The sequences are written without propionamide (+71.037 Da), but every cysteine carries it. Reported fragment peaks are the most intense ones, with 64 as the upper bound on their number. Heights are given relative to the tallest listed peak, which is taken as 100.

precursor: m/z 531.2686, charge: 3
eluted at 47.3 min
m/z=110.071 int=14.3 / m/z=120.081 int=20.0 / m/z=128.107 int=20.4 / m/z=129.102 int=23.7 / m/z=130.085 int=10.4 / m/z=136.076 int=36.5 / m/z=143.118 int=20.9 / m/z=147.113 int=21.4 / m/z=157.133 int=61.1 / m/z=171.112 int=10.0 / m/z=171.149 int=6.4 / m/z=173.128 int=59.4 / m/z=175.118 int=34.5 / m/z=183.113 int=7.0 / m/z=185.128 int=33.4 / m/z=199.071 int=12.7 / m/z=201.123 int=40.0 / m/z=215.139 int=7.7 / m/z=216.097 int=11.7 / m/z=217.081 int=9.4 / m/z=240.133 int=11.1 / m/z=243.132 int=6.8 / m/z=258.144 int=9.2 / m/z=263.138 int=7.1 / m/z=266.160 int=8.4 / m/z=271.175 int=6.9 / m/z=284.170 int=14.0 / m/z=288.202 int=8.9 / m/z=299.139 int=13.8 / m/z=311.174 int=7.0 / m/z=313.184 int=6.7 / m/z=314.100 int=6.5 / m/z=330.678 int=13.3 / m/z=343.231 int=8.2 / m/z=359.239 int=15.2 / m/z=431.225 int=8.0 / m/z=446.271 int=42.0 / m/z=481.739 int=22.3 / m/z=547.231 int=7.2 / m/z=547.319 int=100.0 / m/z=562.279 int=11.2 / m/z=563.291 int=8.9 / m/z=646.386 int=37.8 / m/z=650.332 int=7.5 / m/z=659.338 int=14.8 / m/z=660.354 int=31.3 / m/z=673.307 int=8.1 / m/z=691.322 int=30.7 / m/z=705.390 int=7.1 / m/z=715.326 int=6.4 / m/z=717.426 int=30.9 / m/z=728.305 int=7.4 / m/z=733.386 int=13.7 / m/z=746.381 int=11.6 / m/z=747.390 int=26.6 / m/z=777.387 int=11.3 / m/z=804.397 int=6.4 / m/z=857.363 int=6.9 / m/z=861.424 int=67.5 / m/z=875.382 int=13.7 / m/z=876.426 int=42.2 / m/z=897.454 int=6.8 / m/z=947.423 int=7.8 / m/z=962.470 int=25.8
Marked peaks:
175.118 → y(1)
199.071 → b(2)-NH3
216.097 → b(2)
271.175 → y(2)-NH3
288.202 → y(2)
311.174 → b(3)-H2O
359.239 → y(3)
446.271 → y(4)
547.319 → y(5)
646.386 → y(6)
717.426 → y(7)
857.363 → b(8)-H2O
Peptide: QSLSQDSEAVTSALR - almost certain
Formula: C64H110N20O27
Monoisotopic mass: 1590.7849 Da
Share of listed intensity explained: 26%
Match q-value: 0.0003
Source protein: Mannose-6-phosphate isomerase (MPI, Q3SZI0)
Protein positions: 181-195
Protein's organism: Bos taurus
Order not fixed by the main ion series: Q1-S2, L3-E8

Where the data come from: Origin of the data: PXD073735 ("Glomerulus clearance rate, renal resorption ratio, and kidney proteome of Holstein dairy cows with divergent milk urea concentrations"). Taxonomy: Bos taurus. The sample: strain: German Holstein; material: kidney cortex and medulla; medium: total mixed ration, 15% crude protein. The digestion used trypsin. The mass spectrometer used for acquisition was Q Exactive HF.